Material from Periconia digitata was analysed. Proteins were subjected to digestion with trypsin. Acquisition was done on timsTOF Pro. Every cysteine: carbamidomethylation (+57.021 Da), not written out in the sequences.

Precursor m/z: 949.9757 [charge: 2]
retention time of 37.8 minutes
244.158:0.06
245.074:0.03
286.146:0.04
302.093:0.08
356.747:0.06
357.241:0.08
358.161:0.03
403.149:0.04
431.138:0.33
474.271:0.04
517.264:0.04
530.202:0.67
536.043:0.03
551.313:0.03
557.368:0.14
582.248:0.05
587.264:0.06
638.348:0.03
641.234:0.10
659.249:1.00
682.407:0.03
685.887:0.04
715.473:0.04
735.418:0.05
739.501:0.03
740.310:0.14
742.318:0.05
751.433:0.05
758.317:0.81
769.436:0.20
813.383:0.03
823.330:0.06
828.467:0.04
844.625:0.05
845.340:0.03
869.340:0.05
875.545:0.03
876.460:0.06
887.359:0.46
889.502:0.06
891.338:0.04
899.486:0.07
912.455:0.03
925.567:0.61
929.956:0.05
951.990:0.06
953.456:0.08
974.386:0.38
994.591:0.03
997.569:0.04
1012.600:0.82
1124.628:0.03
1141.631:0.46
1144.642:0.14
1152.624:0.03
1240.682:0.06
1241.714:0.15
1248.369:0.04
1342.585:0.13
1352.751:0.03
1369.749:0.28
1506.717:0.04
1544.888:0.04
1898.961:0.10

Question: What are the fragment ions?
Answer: 357.24: y3 +LPK, 557.37: y5 +SI, 925.57: y9, 1012.60: y10 +S, 1141.63: y11 +E, 1369.75: y13 +EV, 245.07: b2 +[+42.0106]-SD, 302.09: b3 +G, 431.14: b4 +E, 530.20: b5 +V, 659.25: b6 +E, 758.32: b7 +V, 887.36: b8 +E, 974.39: b9 +S, 1342.59: b13, 994.59: y10-H2O, 1124.63: y11-NH3, 876.46: y17-H2O 2+, 641.23: b6-H2O, 740.31: b7-H2O, 869.34: b8-H2O, 358.16: internal-EVE

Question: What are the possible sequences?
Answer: [+42.0106]-SDGEVEVESPTGISILPK (confidence 0.99)